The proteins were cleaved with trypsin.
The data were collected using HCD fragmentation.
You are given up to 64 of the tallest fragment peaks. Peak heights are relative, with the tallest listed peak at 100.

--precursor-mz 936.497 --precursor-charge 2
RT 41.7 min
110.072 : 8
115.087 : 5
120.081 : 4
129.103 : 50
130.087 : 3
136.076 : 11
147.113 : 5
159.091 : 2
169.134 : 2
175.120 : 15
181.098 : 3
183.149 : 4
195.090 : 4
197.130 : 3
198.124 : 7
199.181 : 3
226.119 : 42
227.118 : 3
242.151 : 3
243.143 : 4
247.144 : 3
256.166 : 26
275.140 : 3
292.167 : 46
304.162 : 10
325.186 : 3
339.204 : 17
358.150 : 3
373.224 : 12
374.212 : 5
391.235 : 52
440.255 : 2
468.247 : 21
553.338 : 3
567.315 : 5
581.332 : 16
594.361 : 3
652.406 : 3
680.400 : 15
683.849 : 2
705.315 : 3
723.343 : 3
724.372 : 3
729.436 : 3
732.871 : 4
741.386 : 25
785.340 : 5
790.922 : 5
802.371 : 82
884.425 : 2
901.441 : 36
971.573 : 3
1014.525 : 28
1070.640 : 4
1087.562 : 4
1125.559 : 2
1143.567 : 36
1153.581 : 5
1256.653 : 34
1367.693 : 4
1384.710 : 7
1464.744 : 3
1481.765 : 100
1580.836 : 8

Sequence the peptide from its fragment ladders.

From precursor m/z 936.497 and charge 2+, the neutral mass comes to 1870.979 Da.

y ions: C-terminus first, starting mass water plus a proton (19.018):
y1 175.120: +156.102 = R
y2 304.162: +129.042 = E
y? 705.315: +401.153 = a stretch that the mass alone does not identify
y? 802.371: +97.056 = P
y? 901.441: +99.070 = V
y? 1014.525: +113.084 = L/I
y? 1143.567: +129.042 = E
y? 1256.653: +113.086 = L/I
y? 1384.710: +128.057 = Q
y? 1481.765: +97.055 = P
y? 1580.836: +99.071 = V
Delta mass, final y ion to intact peptide (MH+): 291.15 = a gap that fits K + Y (order open)

Take a proton (1.007) as the start and read the b series from the N-terminus:
b2 292.167: +291.160 = a gap that fits K + Y (order open)
b3 391.235: +99.068 = V
b? 729.436: +338.201 = a stretch that the mass alone does not identify

These steps get as far as <gap 291.160>VPQLELVP<gap 401.153>ER, leaving the gaps open. L is written for L/I.

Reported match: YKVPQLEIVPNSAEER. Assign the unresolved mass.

- YK: calculated 291.158, observed 291.160
- NSAE: calculated 401.155, observed 401.153
The peptide's calculated mass is 1870.979 Da.

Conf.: 99%
Annotation: 136.08 -> immonium Y, 169.13 -> VP-CO internal, 175.12 -> y1, 197.13 -> VP internal, 198.12 -> PQ-CO internal, 226.12 -> PQ internal, 242.15 -> QL internal, 275.14 -> b2-NH3, 292.17 -> b2, 304.16 -> y2, 325.19 -> VPQ internal, 339.20 -> PQL internal, 373.22 -> b3-H2O, 374.21 -> b3-NH3, 391.24 -> b3, 468.25 -> PQLE internal, 581.33 -> PQLEI internal, 680.40 -> PQLEIV internal, 683.85 -> y12-H2O²⁺, 705.32 -> y6, 729.44 -> b6, 732.87 -> y13-NH3²⁺, 741.39 -> y13²⁺, 785.34 -> y7-NH3, 790.92 -> y14²⁺, 802.37 -> y7, 901.44 -> y8, 1014.53 -> y9, 1125.56 -> y10-H2O, 1143.57 -> y10, 1256.65 -> y11, 1367.69 -> y12-NH3, 1384.71 -> y12, 1464.74 -> y13-NH3, 1481.77 -> y13, 1580.84 -> y14